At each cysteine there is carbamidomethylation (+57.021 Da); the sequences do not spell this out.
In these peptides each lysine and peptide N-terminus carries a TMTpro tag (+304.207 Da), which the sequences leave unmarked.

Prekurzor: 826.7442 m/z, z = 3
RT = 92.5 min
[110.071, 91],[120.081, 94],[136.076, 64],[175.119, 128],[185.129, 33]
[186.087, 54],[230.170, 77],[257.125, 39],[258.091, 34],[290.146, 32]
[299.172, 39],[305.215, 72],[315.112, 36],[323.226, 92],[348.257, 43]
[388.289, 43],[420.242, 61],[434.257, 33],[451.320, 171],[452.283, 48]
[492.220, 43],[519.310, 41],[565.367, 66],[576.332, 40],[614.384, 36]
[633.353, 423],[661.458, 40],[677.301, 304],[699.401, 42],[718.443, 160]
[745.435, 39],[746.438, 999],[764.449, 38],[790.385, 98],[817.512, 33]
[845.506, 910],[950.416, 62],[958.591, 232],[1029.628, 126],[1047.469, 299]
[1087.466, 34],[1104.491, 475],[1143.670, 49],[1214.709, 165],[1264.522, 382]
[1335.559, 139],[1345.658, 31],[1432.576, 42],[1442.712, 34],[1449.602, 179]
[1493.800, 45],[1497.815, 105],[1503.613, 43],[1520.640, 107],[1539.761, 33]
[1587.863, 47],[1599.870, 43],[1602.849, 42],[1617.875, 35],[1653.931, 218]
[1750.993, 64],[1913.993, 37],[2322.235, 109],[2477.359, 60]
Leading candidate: DVGGIVLANACGPCIGQW(+15.99)DR
Match confidence: strong, 90%
Modified residues: oxidation on W18
Chemical formula: C99[13C]7H169N29[15N]2O33S2
Calculated monoisotopic mass: 2477.2116 Da
Precursor mass error: -0.3 ppm
Explained intensity: 75%
Backbone bonds with an ion: 18 of 19
From protein: Aconitate hydratase, mitochondrial (Aco2, Q9ER34)
Fragment matches:
[110.071, 91] "?",[120.081, 94] "?",[136.076, 64] "?",[175.119, 128] "y1",[185.129, 33] "internal-LA"
[186.087, 54] "internal-AN",[230.170, 77] "?",[257.125, 39] "internal-ANA",[258.091, 34] "internal-PC",[290.146, 32] "y2"
[299.172, 39] "internal-LAN",[305.215, 72] "tag ion",[315.112, 36] "internal-CGP",[323.226, 92] "?",[348.257, 43] "?"
[388.289, 43] "?",[420.242, 61] "b1",[434.257, 33] "?",[451.320, 171] "?",[452.283, 48] "?"
[492.220, 43] "y3",[519.310, 41] "b2",[565.367, 66] "?",[576.332, 40] "b3",[614.384, 36] "?"
[633.353, 423] "b4",[661.458, 40] "?",[677.301, 304] "y5",[699.401, 42] "?",[718.443, 160] "a5"
[745.435, 39] "?",[746.438, 999] "b5",[764.449, 38] "?",[790.385, 98] "y6",[817.512, 33] "a6"
[845.506, 910] "b6",[950.416, 62] "y7",[958.591, 232] "b7",[1029.628, 126] "b8",[1047.469, 299] "y8"
[1087.466, 34] "y9-NH3",[1104.491, 475] "y9",[1143.670, 49] "b9",[1214.709, 165] "b10",[1264.522, 382] "y10"
[1335.559, 139] "y11",[1345.658, 31] "?",[1432.576, 42] "y12-NH3",[1442.712, 34] "?",[1449.602, 179] "y12"
[1493.800, 45] "?",[1497.815, 105] "?",[1503.613, 43] "y13-NH3",[1520.640, 107] "y13",[1539.761, 33] "?"
[1587.863, 47] "?",[1599.870, 43] "?",[1602.849, 42] "?",[1617.875, 35] "?",[1653.931, 218] "?"
[1750.993, 64] "?",[1913.993, 37] "?",[2322.235, 109] "?",[2477.359, 60] "?"

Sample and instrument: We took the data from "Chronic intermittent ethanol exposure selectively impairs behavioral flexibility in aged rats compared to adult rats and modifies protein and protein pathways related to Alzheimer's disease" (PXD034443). Origin (species): Rattus norvegicus. Sample details: material: hippocampus; time: young adult (8 weeks old at start); tmt mix: ethanol gavage and water gavage rats; fraction: 3. Digestion: trypsin. Spectrometer: Q Exactive HF.